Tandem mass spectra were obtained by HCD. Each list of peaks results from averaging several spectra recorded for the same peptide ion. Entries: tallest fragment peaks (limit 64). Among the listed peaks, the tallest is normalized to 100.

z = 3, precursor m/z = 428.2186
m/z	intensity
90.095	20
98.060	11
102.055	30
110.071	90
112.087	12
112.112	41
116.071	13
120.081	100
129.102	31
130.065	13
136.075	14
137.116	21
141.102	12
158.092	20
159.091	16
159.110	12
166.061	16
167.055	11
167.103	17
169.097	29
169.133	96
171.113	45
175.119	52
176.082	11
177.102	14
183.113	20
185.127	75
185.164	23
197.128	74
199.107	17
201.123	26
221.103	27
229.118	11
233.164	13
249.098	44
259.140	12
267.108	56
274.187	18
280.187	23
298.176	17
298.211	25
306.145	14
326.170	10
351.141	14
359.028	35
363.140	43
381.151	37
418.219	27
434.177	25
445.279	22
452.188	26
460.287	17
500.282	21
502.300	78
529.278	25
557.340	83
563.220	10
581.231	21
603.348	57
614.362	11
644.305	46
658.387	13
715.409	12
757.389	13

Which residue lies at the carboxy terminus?
Arginine [R].

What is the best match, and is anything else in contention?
{"EHNAEVTGFIR[Label:13C(6)15N(4)]": 0.99}

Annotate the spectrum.
102.055 a1, 110.071 immonium H, 120.081 immonium F, 185.127 y1, 249.098 b2-H2O, 267.108 b2, 298.211 y2, 306.145 int TGF, 363.140 b3-H2O, 381.151 b3, 434.177 b4-H2O, 445.279 y3, 452.188 b4, 502.300 y4, 563.220 b5-H2O, 581.231 b5, 603.348 y5